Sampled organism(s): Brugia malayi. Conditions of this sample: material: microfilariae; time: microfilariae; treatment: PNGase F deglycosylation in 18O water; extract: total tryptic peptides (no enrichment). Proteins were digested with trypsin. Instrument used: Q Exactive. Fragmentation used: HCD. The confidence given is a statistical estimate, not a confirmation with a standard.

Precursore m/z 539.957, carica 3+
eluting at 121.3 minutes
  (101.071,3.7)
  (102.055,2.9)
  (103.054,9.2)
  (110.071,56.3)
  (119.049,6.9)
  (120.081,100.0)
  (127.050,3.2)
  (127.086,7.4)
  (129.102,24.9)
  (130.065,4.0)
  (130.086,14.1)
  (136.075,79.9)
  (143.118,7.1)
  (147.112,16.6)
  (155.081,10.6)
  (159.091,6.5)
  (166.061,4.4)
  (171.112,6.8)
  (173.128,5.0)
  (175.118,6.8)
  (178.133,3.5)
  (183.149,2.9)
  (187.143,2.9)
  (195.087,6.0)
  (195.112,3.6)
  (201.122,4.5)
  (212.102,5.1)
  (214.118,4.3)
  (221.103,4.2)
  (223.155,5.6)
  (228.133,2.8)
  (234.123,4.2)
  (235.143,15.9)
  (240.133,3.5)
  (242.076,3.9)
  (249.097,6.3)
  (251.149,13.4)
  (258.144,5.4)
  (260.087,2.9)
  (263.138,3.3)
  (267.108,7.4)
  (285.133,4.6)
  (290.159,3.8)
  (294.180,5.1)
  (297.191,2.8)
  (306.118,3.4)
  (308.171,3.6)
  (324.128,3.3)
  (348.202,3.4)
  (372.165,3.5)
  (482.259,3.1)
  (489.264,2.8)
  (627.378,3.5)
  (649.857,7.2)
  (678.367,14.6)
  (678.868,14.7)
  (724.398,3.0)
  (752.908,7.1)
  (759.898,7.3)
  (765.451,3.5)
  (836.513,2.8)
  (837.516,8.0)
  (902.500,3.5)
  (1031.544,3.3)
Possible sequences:
* VYGPGIEHGILSTFK (very high)
Modified residues: none
Monoisotopic mass: 1616.8562 Da
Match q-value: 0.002
Organism: Brugia malayi
What each peak is:
147.112 y1
294.180 y2
482.259 y4
765.451 y7
902.500 y8
1031.544 y9
649.857 y12++
678.367 y13++
759.898 y14++
263.138 b2
129.102 y1-H2O
130.086 y1-NH3
235.143 a2
127.086 internal GP-CO
143.118 internal GI-CO
155.081 internal GP
171.112 internal GI
173.128 internal LS-CO
195.087 internal HG
201.122 internal LS
212.102 internal GPG
249.097 internal EH-H2O
267.108 internal EH
306.118 internal EHG-H2O
308.171 internal HGI
324.128 internal EHG
102.055 E immonium
110.071 H immonium
120.081 F immonium
136.075 Y immonium
678.868 y13++ M+1